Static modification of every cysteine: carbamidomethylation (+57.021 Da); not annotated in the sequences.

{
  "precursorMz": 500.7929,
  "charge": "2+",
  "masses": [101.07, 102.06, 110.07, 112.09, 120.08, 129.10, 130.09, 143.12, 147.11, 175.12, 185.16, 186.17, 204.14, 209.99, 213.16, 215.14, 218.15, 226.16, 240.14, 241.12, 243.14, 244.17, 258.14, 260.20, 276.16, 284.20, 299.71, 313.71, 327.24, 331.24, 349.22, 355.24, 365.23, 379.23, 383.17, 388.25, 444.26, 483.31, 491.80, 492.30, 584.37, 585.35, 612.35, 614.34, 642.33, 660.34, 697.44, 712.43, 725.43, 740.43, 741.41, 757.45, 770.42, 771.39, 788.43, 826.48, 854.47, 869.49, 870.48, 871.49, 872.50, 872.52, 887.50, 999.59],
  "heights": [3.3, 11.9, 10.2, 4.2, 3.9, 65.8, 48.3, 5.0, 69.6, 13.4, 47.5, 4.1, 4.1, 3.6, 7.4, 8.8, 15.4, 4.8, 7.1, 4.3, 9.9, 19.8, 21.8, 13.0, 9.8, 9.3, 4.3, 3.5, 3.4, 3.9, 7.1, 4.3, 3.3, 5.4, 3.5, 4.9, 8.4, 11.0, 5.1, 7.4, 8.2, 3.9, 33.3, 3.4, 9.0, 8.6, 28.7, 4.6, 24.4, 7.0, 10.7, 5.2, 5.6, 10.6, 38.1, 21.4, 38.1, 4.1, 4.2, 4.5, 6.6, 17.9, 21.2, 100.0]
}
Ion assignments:
y1 +K	147.11
y2 +E	276.16
y6	788.43
y7 +V	887.50
y7++	444.26
b2 +LV	213.16
b4 +NR	483.31
b5 +E	612.35
b6 +I	725.43
b7 +E	854.47
y1-H2O	129.10
y1-NH3	130.09
y2-H2O	258.14
y6-H2O	770.42
y6-NH3	771.39
y7-H2O	869.49
y7-NH3	870.48
a2	185.16
a6	697.44
a7	826.48
int(EI-CO)	215.14
int(EI)	243.14
imm E	102.06
imm R-NH3	112.09
y7-NH3 isotope	871.49
Peptide: LVNREIEK, confident, 99%
Modified residues: none
Elemental formula: C43H77N13O14
Monoisotopic mass: 999.5713 Da
Error: -0.0 ppm
Matched intensity: 61%
Backbone bonds with an ion: 6 of 7
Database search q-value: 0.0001
Protein: KH domain-containing, RNA-binding, signal transduction-associated protein 3 (Khdrbs3, Q9JLP1)
Protein positions: 26-33
Measured neutral mass: 999.571 Da
Stretches of unproven order: N3-R4

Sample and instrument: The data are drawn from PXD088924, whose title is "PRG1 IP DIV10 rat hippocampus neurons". This sample is of Rattus norvegicus origin. Conditions of this sample: material: primary hippocampal neurons, immunoprecipitate; time: 10 days in vitro. Enzyme used for proteolysis: trypsin. Spectra from Q Exactive HF-X. Fragment m/z values are singly charged equivalents where a charge could be assigned, and as recorded otherwise.